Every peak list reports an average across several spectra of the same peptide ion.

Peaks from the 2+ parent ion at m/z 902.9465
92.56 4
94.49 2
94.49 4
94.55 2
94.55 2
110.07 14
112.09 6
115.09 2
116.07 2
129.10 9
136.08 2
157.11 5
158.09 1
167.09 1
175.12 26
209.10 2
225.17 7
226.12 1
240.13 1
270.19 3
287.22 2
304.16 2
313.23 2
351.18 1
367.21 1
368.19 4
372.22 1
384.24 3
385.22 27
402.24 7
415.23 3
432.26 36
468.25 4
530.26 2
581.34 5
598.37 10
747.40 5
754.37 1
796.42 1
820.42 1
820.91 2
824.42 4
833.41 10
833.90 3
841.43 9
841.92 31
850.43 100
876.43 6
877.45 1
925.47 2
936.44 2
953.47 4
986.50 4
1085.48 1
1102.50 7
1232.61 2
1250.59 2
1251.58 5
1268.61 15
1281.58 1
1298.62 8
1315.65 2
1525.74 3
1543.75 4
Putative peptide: RLDM(+57.02)LNEELSDKER
ID confidence: near certain
Other candidates: none close
Modifications: carbamidomethylation on M4
Intensity explained: 31%
Backbone bonds with an ion: 8 of 13
Organism: Escherichia coli
Order not shown by the fragments: R1-L2, L5-E7, L9-D11
Peak labels:
y1 175.12
y2 304.16
y3 432.26
y6 747.40
y7 876.43
y10 1232.61
b2 270.19
b3 385.22
y1-H2O 157.11
y1-NH3 158.09
y3-NH3 415.23
y4-NH3 530.26
y9-NH3 1102.50
b3-H2O 367.21
b3-NH3 368.19
immonium R-NH3 112.09
y7 isotope 877.45

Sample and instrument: The sample analysed here came from Escherichia coli. Acquired with HCD fragmentation.